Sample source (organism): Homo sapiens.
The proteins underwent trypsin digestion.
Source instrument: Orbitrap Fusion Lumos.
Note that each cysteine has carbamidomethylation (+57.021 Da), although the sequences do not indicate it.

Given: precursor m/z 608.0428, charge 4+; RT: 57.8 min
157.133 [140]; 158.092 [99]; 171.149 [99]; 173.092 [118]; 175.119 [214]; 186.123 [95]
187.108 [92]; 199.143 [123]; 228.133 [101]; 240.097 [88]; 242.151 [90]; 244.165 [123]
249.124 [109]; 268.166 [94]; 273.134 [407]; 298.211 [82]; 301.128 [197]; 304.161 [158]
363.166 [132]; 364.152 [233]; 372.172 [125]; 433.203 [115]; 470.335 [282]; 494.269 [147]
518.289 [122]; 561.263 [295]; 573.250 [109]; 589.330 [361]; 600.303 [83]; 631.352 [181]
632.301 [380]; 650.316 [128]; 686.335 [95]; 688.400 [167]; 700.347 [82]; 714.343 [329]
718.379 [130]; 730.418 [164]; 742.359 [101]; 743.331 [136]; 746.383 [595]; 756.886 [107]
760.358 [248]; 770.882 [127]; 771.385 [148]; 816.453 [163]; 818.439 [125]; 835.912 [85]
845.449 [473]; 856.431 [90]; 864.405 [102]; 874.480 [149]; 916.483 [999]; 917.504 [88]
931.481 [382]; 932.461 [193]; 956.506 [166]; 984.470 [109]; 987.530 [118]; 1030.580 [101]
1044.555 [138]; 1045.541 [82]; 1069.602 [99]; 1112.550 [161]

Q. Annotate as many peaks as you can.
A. 175.119 y1 +R | 304.161 y2 +E | 433.203 y3 +E | 561.263 y4 +Q | 632.301 y5 +A | 760.358 y6 +Q | 186.123 b2 +GK | 573.250 b5 +EEE | 686.335 b6 +L | 650.316 b11(2+) | 714.343 b12(2+) +Q | 770.882 b13(2+) +L | 158.092 y1-NH3 | 743.331 y6-NH3 | 372.172 y6-NH3(2+) | 984.470 y8-H2O | 771.385 b13(2+) iso1

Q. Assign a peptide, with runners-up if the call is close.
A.
#1 GKEEELQDVRDQLEQAQEER, very high
Probably mixed in: ATLDQVATLER/2 at m/z 608.83, with 173.092 b2 | 518.289 y4 | 589.330 y5 | 688.400 y6 | 816.453 y7 | 931.481 y8